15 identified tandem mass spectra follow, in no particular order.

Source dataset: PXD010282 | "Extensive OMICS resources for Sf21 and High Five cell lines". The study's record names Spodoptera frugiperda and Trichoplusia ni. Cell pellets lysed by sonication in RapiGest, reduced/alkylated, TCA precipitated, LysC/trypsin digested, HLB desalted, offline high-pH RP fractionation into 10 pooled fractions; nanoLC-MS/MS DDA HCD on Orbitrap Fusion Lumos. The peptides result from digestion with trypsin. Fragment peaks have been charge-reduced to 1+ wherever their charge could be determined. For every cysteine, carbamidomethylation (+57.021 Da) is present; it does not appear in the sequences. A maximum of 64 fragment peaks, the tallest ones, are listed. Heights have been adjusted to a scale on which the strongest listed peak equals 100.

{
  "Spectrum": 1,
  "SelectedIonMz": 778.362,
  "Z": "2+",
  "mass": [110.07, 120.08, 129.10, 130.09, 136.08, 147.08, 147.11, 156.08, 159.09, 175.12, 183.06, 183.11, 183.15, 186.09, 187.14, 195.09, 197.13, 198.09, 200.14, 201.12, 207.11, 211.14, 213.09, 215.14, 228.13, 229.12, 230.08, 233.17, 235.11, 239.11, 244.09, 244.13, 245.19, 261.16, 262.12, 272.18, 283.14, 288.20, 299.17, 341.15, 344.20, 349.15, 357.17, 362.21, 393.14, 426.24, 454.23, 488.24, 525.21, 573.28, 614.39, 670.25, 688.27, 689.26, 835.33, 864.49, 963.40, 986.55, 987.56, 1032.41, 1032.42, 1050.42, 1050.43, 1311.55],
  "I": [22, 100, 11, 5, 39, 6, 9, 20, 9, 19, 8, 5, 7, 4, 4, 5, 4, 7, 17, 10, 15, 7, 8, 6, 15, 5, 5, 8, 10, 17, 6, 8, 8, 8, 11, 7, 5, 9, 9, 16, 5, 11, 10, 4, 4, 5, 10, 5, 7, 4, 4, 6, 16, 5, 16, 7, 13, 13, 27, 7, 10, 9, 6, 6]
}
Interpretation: THGNDYFQSFNLL
Confidence: almost certain, 99%
Modifications: none; Chemical formula: C71H98N18O22; Neutral mass: 1554.709 Da
Fragment annotation: 110.07 imm(H) | 120.08 imm(F) | 136.08 imm(Y) | 239.11 b2 | 245.19 y2 | 349.15 internal-SFN | 393.14 internal-NDY | 525.21 b5 | 670.25 b6-H2O | 688.27 b6 | 835.33 b7 | 963.40 b8 | 1032.42 b9-H2O | 1050.42 b9 | 1311.55 b11

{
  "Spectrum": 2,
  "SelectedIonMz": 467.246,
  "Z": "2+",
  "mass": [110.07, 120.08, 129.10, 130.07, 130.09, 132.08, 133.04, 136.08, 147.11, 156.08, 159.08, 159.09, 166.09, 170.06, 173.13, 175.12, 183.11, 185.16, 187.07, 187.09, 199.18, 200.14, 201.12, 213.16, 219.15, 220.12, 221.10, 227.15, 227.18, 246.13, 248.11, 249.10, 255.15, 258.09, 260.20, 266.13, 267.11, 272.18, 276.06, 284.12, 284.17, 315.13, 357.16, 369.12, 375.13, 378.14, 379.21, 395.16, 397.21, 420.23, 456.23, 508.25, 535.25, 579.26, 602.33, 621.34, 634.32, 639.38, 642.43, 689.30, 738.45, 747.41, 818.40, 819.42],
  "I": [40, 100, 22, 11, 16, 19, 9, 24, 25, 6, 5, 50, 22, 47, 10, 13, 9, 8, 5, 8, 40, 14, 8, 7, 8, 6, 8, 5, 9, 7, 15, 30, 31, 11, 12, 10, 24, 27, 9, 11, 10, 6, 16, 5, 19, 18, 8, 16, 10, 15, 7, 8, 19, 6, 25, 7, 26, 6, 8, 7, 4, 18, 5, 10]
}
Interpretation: WLVDCIK
Confidence: almost certain, 99%
Modifications: only the fixed ones; Chemical formula: C43H68N10O11S; Protein match: ADP-ribosylation factor-related protein 1 (LOC118267057, A0A2H1WD19); Neutral mass: 932.477 Da
Fragment annotation: 129.10 y1-H2O | 130.09 y1-NH3 | 133.04 imm(C(cam)) | 147.11 y1 | 159.09 imm(W) | 260.20 y2 | 272.18 a2 | 375.13 internal-VDC | 420.23 y3 | 535.25 y4 | 634.32 y5 | 747.41 y6

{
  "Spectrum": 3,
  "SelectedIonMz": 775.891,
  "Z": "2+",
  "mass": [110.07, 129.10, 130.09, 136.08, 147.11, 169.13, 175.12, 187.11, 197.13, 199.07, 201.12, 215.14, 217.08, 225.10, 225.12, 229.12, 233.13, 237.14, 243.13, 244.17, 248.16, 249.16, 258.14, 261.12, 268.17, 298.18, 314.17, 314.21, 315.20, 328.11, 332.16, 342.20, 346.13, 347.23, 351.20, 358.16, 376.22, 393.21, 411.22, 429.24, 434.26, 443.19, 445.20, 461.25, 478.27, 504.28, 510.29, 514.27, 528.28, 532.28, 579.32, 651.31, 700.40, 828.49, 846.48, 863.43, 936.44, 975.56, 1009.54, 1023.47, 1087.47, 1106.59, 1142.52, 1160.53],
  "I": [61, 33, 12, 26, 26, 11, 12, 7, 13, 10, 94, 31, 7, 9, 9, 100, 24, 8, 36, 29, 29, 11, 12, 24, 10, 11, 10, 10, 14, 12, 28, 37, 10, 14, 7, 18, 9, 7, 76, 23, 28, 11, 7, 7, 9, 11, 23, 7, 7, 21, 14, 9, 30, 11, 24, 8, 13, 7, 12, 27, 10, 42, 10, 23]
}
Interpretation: VEESPYAPVTYAPK
Confidence: almost certain, 99%
Modifications: none; Chemical formula: C72H107N15O23; Protein match: Gamma-soluble NSF attachment protein (LOC118266173, A0A9R0EHR5); Neutral mass: 1549.767 Da
Fragment annotation: 129.10 y1-H2O | 130.09 y1-NH3 | 136.08 imm(Y) | 147.11 y1 | 201.12 a2 | 229.12 b2 | 244.17 y2 | 268.17 internal-APV | 298.18 y3-NH3 | 315.20 y3 | 328.11 internal-EES-H2O | 332.16 internal-PYA | 346.13 internal-EES | 358.16 b3 | 445.20 b4 | 478.27 y4 | 528.28 internal-PYAPV | 532.28 internal-PVTYA | 579.32 y5 | 846.48 y8 | 1009.54 y9 | 1106.59 y10

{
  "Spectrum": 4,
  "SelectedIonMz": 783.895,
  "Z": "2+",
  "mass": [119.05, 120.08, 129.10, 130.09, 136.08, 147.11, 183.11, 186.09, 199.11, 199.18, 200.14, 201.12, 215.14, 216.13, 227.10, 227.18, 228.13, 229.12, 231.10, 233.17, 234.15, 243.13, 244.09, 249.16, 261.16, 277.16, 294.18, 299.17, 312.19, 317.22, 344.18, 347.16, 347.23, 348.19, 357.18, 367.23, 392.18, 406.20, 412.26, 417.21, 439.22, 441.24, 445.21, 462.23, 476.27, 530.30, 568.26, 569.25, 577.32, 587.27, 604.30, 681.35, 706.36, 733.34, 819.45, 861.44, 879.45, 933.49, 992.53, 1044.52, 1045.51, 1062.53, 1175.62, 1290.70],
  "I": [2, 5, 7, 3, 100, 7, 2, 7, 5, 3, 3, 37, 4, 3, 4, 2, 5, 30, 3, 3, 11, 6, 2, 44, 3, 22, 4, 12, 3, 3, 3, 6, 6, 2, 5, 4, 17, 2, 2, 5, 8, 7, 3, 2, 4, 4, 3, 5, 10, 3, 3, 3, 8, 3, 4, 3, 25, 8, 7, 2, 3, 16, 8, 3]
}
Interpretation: DLYIENLETEISK
Confidence: almost certain, 99%
Modifications: none; Chemical formula: C69H111N15O26; Neutral mass: 1565.775 Da
Fragment annotation: 129.10 y1-H2O | 130.09 y1-NH3 | 136.08 imm(Y) | 147.11 y1 | 200.14 internal-NL-CO | 201.12 a2 | 215.14 internal-IE-CO | 216.13 y2-H2O | 228.13 internal-NL | 229.12 b2 | 231.10 internal-ET | 234.15 y2 | 243.13 internal-IE | 244.09 internal-EN | 249.16 internal-LY-CO | 277.16 internal-LY | 344.18 internal-LET | 347.23 y3 | 357.18 internal-IEN | 392.18 b3 | 406.20 internal-YIE | 476.27 y4 | 577.32 y5 | 706.36 y6 | 819.45 y7 | 861.44 b7 | 933.49 y8 | 1044.52 y9-H2O | 1045.51 y9-NH3 | 1062.53 y9 | 1175.62 y10

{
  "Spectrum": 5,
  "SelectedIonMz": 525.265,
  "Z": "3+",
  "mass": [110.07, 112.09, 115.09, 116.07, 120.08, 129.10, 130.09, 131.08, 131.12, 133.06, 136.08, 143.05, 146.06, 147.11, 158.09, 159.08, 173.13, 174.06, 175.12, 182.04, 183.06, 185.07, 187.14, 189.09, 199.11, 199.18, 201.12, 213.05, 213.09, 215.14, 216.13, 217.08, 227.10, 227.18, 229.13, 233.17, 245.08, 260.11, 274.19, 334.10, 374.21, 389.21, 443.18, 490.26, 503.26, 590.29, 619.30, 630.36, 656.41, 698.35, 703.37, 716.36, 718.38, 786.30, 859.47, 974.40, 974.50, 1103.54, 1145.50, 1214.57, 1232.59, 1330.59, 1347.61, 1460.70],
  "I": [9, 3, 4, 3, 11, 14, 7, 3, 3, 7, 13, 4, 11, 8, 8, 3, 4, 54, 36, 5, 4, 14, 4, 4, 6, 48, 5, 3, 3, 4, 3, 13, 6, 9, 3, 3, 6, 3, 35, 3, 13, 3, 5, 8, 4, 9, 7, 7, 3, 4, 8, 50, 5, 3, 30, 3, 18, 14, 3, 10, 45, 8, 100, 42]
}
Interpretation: LLDEEDRLSEGAAR
Confidence: almost certain, 99%
Modifications: none; Chemical formula: C64H108N20O26; Neutral mass: 1572.773 Da
Fragment annotation: 112.09 imm(R-NH3) | 158.09 y1-NH3 | 173.13 internal-LS-CO | 175.12 y1 | 189.09 internal-SE-CO | 199.18 a2 | 201.12 internal-LS | 217.08 internal-SE | 227.18 b2 | 229.13 y2-NH3 | 245.08 internal-DE | 374.21 y4 | 503.26 y5 | 590.29 y6 | 703.37 y7 | 859.47 y8 | 974.50 y9 | 1103.54 y10 | 1214.57 y11-H2O | 1232.59 y11 | 1330.59 y12-NH3 | 1347.61 y12 | 1460.70 y13

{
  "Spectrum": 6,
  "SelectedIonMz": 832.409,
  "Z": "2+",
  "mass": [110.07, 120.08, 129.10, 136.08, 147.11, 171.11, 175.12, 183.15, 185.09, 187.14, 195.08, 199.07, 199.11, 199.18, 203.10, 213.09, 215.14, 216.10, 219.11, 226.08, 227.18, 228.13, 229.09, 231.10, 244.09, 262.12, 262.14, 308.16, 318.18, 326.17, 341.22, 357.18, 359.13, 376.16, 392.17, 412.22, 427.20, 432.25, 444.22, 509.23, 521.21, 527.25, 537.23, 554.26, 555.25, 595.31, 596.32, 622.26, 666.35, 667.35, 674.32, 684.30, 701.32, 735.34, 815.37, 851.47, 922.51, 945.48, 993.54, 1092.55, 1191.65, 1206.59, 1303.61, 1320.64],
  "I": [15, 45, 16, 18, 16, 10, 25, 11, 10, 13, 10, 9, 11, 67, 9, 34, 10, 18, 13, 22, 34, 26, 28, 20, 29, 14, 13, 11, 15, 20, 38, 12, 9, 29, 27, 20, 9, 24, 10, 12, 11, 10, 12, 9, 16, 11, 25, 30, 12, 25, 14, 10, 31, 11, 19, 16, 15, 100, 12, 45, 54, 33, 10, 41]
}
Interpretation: ETINNFLPITECGR
Confidence: almost certain, 99%
Modifications: only the fixed ones; Chemical formula: C71H114N20O24S; Neutral mass: 1662.803 Da
Fragment annotation: 120.08 imm(F) | 175.12 y1 | 203.10 a2 | 213.09 b2-H2O | 231.10 b2 | 326.17 b3-H2O | 376.16 internal-NNF | 392.17 y3 | 521.21 y4 | 554.26 b5-H2O | 555.25 b5-NH3 | 622.26 y5 | 701.32 b6-H2O | 735.34 y6 | 815.37 y7-NH3 | 945.48 y8 | 1092.55 y9 | 1206.59 y10 | 1303.61 y11-NH3 | 1320.64 y11

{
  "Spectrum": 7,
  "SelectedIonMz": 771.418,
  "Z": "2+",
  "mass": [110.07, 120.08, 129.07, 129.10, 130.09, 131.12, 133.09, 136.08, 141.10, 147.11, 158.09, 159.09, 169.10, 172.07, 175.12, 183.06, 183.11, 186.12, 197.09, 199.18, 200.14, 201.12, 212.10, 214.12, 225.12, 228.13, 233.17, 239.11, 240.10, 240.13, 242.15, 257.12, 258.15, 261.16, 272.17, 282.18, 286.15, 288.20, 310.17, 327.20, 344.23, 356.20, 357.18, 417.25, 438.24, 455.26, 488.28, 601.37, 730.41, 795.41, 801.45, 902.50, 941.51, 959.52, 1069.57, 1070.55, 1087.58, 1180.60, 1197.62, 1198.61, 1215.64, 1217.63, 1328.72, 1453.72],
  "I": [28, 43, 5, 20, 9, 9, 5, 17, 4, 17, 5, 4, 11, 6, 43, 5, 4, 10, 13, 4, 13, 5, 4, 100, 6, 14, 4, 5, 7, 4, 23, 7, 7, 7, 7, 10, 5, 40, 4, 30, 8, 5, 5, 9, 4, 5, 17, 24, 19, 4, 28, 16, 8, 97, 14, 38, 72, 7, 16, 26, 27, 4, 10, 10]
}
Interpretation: VNLQQGTAELAEIR
Confidence: almost certain, 99%
Modifications: none; Chemical formula: C65H112N20O23; Protein match: Regulatory protein zeste (SFRICE_002719, A0A2H1W046); Neutral mass: 1540.821 Da
Fragment annotation: 158.09 y1-NH3 | 175.12 y1 | 186.12 a2 | 197.09 b2-NH3 | 200.14 internal-NL-CO | 214.12 b2 | 228.13 internal-NL | 242.15 internal-LQ | 257.12 internal-QQ | 288.20 y2 | 310.17 b3-NH3 | 327.20 b3 | 417.25 y3 | 438.24 b4-NH3 | 455.26 b4 | 488.28 y4 | 601.37 y5 | 730.41 y6 | 801.45 y7 | 902.50 y8 | 941.51 y9-H2O | 959.52 y9 | 1069.57 y10-H2O | 1070.55 y10-NH3 | 1087.58 y10 | 1197.62 y11-H2O | 1198.61 y11-NH3 | 1215.64 y11 | 1328.72 y12

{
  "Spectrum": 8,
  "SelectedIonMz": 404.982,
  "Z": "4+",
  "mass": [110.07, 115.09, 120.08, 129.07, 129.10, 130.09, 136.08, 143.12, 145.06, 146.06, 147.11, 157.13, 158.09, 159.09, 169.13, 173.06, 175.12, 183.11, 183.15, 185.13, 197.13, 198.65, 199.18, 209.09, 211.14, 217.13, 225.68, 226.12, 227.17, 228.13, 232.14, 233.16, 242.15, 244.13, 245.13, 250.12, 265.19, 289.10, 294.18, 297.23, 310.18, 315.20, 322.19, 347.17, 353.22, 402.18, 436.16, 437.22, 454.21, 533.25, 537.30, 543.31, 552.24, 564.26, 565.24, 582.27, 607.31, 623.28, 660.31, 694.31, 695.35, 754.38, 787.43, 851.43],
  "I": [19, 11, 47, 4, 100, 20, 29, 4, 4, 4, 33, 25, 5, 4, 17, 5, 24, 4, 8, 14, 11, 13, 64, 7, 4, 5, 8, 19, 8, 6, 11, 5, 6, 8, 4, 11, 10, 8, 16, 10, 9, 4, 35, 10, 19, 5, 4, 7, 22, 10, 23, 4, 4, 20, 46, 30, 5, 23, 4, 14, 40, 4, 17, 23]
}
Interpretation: VKPVVDKPFAEM[Oxidation]LK
Confidence: highly likely, 90%
Modifications: oxidation on M12; Chemical formula: C75H125N17O20S; Protein match: Surfeit locus protein 6 homolog (LOC118262390, A0A9R0EET5); Neutral mass: 1615.899 Da
Fragment annotation: 120.08 imm(F) | 129.10 y1-H2O | 130.09 y1-NH3 | 147.11 y1 | 211.14 b2-NH3 | 297.23 a3 | 543.31 y5-CH4SO | 607.31 y5 | 754.38 y6 | 787.43 y7-CH4SO | 851.43 y7

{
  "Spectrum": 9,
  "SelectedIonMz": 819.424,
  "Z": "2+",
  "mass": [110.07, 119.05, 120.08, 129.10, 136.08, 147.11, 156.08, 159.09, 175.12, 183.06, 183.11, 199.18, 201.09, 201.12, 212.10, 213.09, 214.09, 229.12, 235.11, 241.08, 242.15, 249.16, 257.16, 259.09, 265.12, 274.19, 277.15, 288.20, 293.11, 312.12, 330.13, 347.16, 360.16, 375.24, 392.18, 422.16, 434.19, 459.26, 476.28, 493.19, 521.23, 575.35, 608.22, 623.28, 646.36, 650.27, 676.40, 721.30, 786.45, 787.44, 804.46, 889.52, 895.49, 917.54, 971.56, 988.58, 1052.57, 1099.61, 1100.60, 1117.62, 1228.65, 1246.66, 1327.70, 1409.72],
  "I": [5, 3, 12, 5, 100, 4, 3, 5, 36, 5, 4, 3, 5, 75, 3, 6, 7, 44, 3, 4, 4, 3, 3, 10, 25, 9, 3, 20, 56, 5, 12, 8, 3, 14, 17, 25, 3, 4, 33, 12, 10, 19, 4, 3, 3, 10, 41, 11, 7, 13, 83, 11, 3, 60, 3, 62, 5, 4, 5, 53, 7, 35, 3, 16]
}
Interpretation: DIYEEAIQTVTTVR
Confidence: almost certain, 99%
Modifications: none; Chemical formula: C71H116N18O26; Neutral mass: 1636.833 Da
Fragment annotation: 136.08 imm(Y) | 175.12 y1 | 201.09 internal-EA | 201.12 a2 | 229.12 b2 | 241.08 internal-EE-H2O | 242.15 internal-IQ | 249.16 internal-IY-CO | 257.16 y2-NH3 | 259.09 internal-EE | 265.12 internal-YE-CO | 274.19 y2 | 277.15 internal-IY | 293.11 internal-YE | 312.12 internal-EEA-H2O | 330.13 internal-EEA | 375.24 y3 | 392.18 b3 | 422.16 internal-YEE | 459.26 y4-NH3 | 476.28 y4 | 493.19 internal-YEEA | 521.23 b4 | 575.35 y5 | 650.27 b5 | 676.40 y6 | 721.30 b6 | 786.45 y7-H2O | 787.44 y7-NH3 | 804.46 y7 | 917.54 y8 | 988.58 y9 | 1099.61 y10-H2O | 1100.60 y10-NH3 | 1117.62 y10 | 1228.65 y11-H2O | 1246.66 y11 | 1409.72 y12

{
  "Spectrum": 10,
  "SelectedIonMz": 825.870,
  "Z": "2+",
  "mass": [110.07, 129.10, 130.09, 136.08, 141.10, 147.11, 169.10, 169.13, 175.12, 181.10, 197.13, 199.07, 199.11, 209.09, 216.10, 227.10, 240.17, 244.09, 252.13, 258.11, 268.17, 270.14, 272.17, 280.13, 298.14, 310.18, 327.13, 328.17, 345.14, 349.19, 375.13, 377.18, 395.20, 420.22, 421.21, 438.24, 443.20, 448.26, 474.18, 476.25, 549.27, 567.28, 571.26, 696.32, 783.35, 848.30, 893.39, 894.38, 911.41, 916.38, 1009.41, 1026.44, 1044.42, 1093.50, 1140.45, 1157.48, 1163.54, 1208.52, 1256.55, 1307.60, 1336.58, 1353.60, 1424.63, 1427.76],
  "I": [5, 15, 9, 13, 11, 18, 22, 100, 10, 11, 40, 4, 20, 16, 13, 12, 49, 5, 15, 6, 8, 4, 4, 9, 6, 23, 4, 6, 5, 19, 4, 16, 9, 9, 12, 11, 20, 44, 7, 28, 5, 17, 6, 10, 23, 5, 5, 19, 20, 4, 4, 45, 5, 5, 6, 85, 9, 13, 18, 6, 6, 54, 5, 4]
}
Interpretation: EPAPVMDQSEEQYK
Confidence: almost certain, 99%
Modifications: none; Chemical formula: C70H107N17O27S; Neutral mass: 1649.725 Da
Fragment annotation: 129.10 y1-H2O | 130.09 y1-NH3 | 136.08 imm(Y) | 141.10 internal-PA-CO | 147.11 y1 | 169.10 internal-PA | 169.13 internal-PV-CO | 197.13 internal-PV | 199.11 a2 | 209.09 b2-H2O | 216.10 internal-QS | 227.10 b2 | 244.09 internal-DQ | 258.11 internal-EQ | 268.17 internal-APV | 270.14 a3 | 280.13 b3-H2O | 298.14 b3 | 310.18 y2 | 327.13 internal-QSE-H2O | 328.17 internal-PVM | 345.14 internal-QSE | 375.13 internal-MDQ | 377.18 b4-H2O | 420.22 y3-H2O | 421.21 y3-NH3 | 438.24 y3 | 443.20 internal-PVMD | 474.18 internal-QSEE | 476.25 b5-H2O | 549.27 y4-H2O | 567.28 y4 | 696.32 y5 | 783.35 y6 | 893.39 y7-H2O | 894.38 y7-NH3 | 911.41 y7 | 1009.41 y8-NH3 | 1026.44 y8 | 1140.45 y9-NH3 | 1157.48 y9 | 1256.55 y10 | 1336.58 y11-NH3 | 1353.60 y11 | 1424.63 y12

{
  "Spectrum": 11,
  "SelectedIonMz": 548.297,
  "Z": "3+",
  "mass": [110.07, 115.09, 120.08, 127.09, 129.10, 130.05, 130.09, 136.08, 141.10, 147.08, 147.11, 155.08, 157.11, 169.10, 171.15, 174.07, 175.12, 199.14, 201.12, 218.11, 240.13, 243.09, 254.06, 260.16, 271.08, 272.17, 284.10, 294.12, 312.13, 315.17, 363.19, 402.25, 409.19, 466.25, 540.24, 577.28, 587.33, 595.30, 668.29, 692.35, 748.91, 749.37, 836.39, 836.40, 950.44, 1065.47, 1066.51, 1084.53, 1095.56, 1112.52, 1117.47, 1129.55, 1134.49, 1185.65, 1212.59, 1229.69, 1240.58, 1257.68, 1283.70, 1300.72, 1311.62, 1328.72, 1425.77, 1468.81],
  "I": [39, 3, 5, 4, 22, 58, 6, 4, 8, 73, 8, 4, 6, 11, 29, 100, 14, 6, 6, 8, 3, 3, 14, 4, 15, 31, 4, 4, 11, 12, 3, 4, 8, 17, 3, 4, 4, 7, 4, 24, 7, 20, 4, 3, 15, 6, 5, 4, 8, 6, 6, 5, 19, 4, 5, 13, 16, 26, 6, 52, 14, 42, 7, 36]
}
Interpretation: RHDTLPARPAAAAPAQ
Confidence: highly likely, 90%
Modifications: none; Chemical formula: C70H115N25O21; Neutral mass: 1641.869 Da
Fragment annotation: 110.07 imm(H) | 130.05 y1-NH3 | 147.08 y1 | 218.11 y2 | 240.13 internal-PAA | 315.17 y3 | 748.91 b15(2+) | 1229.69 a12 | 1257.68 b12 | 1300.72 a13 | 1328.72 b13 | 1425.77 b14

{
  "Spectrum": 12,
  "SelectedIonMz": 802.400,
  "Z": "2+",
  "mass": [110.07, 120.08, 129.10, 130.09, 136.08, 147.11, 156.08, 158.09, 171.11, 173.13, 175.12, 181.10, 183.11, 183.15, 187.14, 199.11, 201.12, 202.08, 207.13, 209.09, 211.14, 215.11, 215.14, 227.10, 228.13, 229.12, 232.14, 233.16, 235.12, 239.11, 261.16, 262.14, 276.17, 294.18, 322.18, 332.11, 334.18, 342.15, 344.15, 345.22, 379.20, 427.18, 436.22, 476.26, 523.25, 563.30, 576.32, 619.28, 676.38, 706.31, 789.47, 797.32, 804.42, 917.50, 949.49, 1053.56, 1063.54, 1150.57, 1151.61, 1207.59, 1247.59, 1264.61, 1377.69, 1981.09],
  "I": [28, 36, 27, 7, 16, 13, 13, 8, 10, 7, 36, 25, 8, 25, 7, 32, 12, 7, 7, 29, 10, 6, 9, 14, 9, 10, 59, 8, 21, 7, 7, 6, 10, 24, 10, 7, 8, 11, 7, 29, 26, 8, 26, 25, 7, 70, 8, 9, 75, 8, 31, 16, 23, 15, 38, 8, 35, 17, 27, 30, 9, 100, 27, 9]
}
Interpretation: EPIGGSNCILSMIGR
Confidence: almost certain, 99%
Modifications: only the fixed ones; Chemical formula: C66H114N20O22S2; Neutral mass: 1602.785 Da
Fragment annotation: 158.09 y1-NH3 | 171.11 internal-IG | 173.13 internal-LS-CO | 175.12 y1 | 183.11 internal-LS-H2O | 183.15 internal-PI-CO | 199.11 a2 | 201.12 internal-LS | 202.08 internal-SN | 209.09 b2-H2O | 211.14 internal-PI | 215.11 y2-NH3 | 227.10 b2 | 228.13 internal-IGG | 232.14 y2 | 322.18 b3-H2O | 345.22 y3 | 379.20 b4-H2O | 436.22 b5-H2O | 476.26 y4 | 523.25 b6-H2O | 563.30 y5 | 676.38 y6 | 789.47 y7 | 797.32 b8-H2O | 949.49 y8 | 1063.54 y9 | 1150.57 y10 | 1207.59 y11 | 1247.59 y12-NH3 | 1264.61 y12 | 1377.69 y13

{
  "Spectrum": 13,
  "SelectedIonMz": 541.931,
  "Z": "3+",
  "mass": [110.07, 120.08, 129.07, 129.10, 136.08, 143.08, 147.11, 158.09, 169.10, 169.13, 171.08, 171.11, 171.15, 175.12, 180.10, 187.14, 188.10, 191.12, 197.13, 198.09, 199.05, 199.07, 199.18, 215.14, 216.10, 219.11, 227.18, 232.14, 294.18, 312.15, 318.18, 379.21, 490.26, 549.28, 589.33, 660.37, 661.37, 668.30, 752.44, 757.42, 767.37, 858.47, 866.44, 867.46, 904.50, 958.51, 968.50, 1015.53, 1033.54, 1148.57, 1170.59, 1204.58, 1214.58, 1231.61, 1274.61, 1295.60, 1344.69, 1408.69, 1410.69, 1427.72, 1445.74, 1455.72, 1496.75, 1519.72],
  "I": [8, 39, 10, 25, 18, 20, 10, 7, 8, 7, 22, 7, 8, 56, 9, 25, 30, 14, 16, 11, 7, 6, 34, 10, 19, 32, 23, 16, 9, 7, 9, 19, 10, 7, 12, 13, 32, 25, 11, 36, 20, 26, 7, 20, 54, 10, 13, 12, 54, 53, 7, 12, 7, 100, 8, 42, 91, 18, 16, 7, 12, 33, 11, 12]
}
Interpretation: NTLM[Oxidation]DESRPLFER
Confidence: almost certain, 99%
Modifications: oxidation on M4; Chemical formula: C68H110N20O24S; Neutral mass: 1622.771 Da
Fragment annotation: 120.08 imm(F) | 158.09 y1-NH3 | 175.12 y1 | 188.10 a2 | 198.09 b2-H2O | 199.07 b2-NH3 | 216.10 b2 | 312.15 b3-NH3 | 661.37 y5 | 904.50 y7 | 1015.53 y8-H2O | 1033.54 y8 | 1148.57 y9 | 1231.61 y10-CH4SO | 1295.60 y10 | 1344.69 y11-CH4SO | 1408.69 y11 | 1445.74 y12-CH4SO

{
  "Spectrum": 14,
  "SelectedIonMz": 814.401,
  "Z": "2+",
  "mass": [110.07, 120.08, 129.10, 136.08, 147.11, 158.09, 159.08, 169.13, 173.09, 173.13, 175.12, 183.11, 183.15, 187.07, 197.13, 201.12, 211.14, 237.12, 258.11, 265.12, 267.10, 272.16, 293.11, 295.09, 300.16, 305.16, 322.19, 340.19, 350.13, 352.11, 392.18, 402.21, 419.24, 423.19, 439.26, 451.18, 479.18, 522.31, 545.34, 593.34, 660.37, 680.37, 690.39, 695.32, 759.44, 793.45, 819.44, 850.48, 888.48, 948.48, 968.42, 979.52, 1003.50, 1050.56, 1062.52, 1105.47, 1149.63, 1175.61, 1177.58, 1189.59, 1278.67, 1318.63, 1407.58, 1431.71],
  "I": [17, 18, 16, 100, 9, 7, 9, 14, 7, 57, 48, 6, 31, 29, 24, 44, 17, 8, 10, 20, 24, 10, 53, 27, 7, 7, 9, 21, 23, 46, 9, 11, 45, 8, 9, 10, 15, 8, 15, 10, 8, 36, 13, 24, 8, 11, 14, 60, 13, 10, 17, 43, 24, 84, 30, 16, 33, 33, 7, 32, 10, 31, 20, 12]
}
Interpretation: GEYEVAEGISATVFR
Confidence: almost certain, 99%
Modifications: none; Chemical formula: C72H110N18O25; Neutral mass: 1626.787 Da
Fragment annotation: 120.08 imm(F) | 136.08 imm(Y) | 158.09 y1-NH3 | 159.08 a2 | 175.12 y1 | 187.07 b2 | 258.11 internal-AEG | 272.16 internal-ISA | 300.16 internal-EVA | 305.16 y2-NH3 | 322.19 y2 | 350.13 b3 | 392.18 internal-YEV | 451.18 a4 | 479.18 b4 | 522.31 y4 | 593.34 y5 | 680.37 y6 | 793.45 y7 | 850.48 y8 | 979.52 y9 | 1050.56 y10 | 1149.63 y11 | 1278.67 y12

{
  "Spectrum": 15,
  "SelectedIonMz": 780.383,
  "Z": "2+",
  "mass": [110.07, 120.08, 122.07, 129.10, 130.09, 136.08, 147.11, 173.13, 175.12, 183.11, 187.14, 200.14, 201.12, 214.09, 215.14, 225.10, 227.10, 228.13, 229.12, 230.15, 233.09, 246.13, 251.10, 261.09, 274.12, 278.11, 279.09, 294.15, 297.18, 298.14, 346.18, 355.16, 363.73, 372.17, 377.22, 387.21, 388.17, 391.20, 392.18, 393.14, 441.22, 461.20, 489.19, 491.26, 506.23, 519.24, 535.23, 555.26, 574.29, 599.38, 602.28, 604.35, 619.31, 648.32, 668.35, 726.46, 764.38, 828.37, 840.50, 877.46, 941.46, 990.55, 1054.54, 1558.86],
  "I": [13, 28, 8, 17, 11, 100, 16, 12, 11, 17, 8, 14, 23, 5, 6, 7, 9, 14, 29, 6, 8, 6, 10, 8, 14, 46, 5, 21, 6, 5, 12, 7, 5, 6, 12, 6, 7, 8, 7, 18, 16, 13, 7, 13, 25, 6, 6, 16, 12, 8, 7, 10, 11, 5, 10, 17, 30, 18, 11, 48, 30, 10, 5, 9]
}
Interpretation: LDYNILCLNFM[Oxidation]K
Confidence: almost certain, 99%
Modifications: oxidation on M11; Chemical formula: C70H110N16O20S2; Neutral mass: 1558.751 Da
Fragment annotation: 120.08 imm(F) | 129.10 y1-H2O | 130.09 y1-NH3 | 136.08 imm(Y) | 147.11 y1 | 200.14 internal-NI-CO | 201.12 a2 | 228.13 internal-NI | 229.12 b2 | 230.15 y2-CH4SO | 246.13 internal-LC-CO | 274.12 internal-LC | 278.11 internal-YN | 294.15 y2 | 377.22 y3-CH4SO | 387.21 internal-ILC | 388.17 internal-CLN | 391.20 internal-YNI | 392.18 b3 | 393.14 internal-DYN | 441.22 y3 | 489.19 b4-NH3 | 491.26 y4-CH4SO | 506.23 b4 | 535.23 internal-CLNF | 555.26 y4 | 602.28 b5-NH3 | 619.31 b5 | 668.35 y5 | 764.38 y6-CH4SO | 828.37 y6 | 877.46 y7-CH4SO | 941.46 y7 | 990.55 y8-CH4SO | 1054.54 y8